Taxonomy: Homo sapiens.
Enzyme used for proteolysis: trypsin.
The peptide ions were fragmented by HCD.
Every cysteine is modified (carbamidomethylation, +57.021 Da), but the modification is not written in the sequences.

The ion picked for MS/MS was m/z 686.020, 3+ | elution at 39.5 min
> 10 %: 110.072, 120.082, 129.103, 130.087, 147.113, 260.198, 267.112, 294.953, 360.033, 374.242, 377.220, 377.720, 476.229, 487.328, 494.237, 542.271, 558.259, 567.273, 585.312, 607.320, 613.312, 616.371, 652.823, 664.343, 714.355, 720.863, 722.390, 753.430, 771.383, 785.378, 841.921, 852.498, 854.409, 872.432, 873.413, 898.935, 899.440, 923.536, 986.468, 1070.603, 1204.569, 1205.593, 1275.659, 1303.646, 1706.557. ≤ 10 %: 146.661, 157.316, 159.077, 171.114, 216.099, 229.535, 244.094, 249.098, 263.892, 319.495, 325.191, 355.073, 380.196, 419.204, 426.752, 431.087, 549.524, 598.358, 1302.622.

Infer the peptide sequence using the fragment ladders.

Neutral mass 2055.038 Da (precursor m/z 686.020, 3+).

From the C-terminus, the y series, with water plus one proton (19.018) as its origin:
y1 147.113: +128.095 = K
y2 260.198: +113.085 = L/I
y3 374.242: +114.044 = N
y4 487.328: +113.086 = L/I
y5 616.371: +129.043 = E
y6 753.430: +137.059 = H
y7 852.498: +99.068 = V
y8 923.536: +71.038 = A
y9 1070.603: +147.067 = F
Last y ion to whole peptide (MH+): 985.44 = a gap of unknown composition

b ladder (N-terminus first), start = proton (1.007):
b(n) 542.271: +541.264 = a gap of unknown composition
b(n) 613.312: +71.041 = A
b(n) 714.355: +101.043 = T
b(n) 771.383: +57.028 = G
b(n) 872.432: +101.049 = T
b(n) 986.468: +114.036 = N
b(n) 1204.569: +218.101 = a gap that fits A + F (order open)
b(n) 1303.646: +99.077 = V

Putting the steps together: {541.264}ATGTNFAVHELNLK. This is not a full sequence. Any L could be I.

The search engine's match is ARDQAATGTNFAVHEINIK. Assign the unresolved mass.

541.264 = ARDQA (calculated 541.261)
Peptide mass: 2055.050 Da (calculated).

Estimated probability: 90%
Matched peaks:
- y6, 753.43
- b10, 986.47
- b6, 613.31
- imm F, 120.08
- b13, 1303.65
- y7, 852.50
- y4, 487.33
- b5, 542.27
- b15^2, 785.38
- b8, 771.38
- y1, 147.11
- y8, 923.54
- internal HEIN, 494.24
- imm H, 110.07
- b11^2, 567.27
- y1-H2O, 129.10
- internal HE, 267.11
- b12, 1204.57
- y5, 616.37
- y3, 374.24
- y1-NH3, 130.09
- a13, 1275.66
- b7, 714.36
- y2, 260.20
- b14^2, 720.86
- b17^2, 898.94
- b9, 872.43
- y6^2, 377.22
- b16^2, 841.92
- a6, 585.31
- y13^2, 722.39
- y9, 1070.60
- b9-H2O, 854.41
- y7^2, 426.75
- y5-H2O, 598.36
- internal AV, 171.11
- internal HEI, 380.20
- internal HE-H2O, 249.10
- internal DQ, 244.09
- internal TN, 216.10
- internal TG, 159.08